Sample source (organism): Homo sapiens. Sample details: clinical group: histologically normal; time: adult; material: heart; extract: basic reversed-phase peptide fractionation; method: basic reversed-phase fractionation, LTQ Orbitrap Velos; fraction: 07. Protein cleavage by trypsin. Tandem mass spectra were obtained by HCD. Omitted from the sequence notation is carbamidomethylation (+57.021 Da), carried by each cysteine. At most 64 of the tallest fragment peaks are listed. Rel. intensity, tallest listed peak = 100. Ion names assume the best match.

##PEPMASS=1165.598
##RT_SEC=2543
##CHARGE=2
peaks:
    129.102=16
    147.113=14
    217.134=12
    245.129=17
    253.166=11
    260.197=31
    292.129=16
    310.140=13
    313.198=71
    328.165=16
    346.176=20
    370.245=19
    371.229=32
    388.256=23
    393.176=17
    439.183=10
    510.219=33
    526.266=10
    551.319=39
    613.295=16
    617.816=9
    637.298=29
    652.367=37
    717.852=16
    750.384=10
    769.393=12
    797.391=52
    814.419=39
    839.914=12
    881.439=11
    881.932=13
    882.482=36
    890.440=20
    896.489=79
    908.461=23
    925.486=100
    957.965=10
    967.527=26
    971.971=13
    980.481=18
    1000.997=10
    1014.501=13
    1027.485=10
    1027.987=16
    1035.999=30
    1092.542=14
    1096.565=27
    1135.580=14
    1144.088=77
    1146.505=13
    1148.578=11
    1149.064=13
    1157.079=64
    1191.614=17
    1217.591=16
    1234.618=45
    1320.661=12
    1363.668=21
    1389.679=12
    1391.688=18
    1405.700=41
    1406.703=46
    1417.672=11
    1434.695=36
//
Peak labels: 925.486 [b9]; 896.489 [y7]; 313.198 [b2]; 1157.079 [p-NH3²⁺]; 797.391 [b8]; 1406.703 [a14]; 1234.618 [b12]; 1405.700 [y12]; 551.319 [y4]; 652.367 [y5]; 1434.695 [b14]; 510.219 [int(PPDEA)]; 371.229 [y3-NH3]; 260.197 [y2]; 1035.999 [b19²⁺]; 637.298 [int(PFTYQ)]; 1096.565 [y9]; 967.527 [y8]; 908.461 [b9-NH3]; 388.256 [y3]; 1363.668 [b13]; 890.440 [b17²⁺]; 346.176 [int(PFT)]; 370.245 [y3-H2O]; 245.129 [int(PF)]; 393.176 [int(TYQ)]; 328.165 [int(PFT-H2O)]; 292.129 [int(YQ)]; 129.102 [a1]; 1217.591 [b12-NH3]; 717.852 [b14²⁺]; 1027.987 [b19-NH3²⁺ M+1]; 1092.542 [b20²⁺]; 147.113 [y1]; 881.932 [b17-NH3²⁺]; 310.140 [int(PPD)]; 971.971 [b18²⁺]; 769.393 [a8]; 217.134 [int(PF-CO)]; 839.914 [b16²⁺]; 1417.672 [b14-NH3]; 881.439 [b17-H2O²⁺]; 750.384 [int(PFTYQL)]; 1027.485 [b19-NH3²⁺]; 439.183 [int(PPDE)]; 617.816 [b12²⁺]
Plausible peptides:
1. [+43.0058]-LRPGSGGEKPPDEAPFTYQLK | 99%
Modified residues: carbamylation on the N-terminus | Chemical formula: C104H160N28O33 | Monoisotopic mass: 2329.1703 Da | Intensity explained: 78% | Precursor neutral mass: 2329.181 Da | Order taken from the database: L1-R2, P3-E8, P10-D12, P15-F16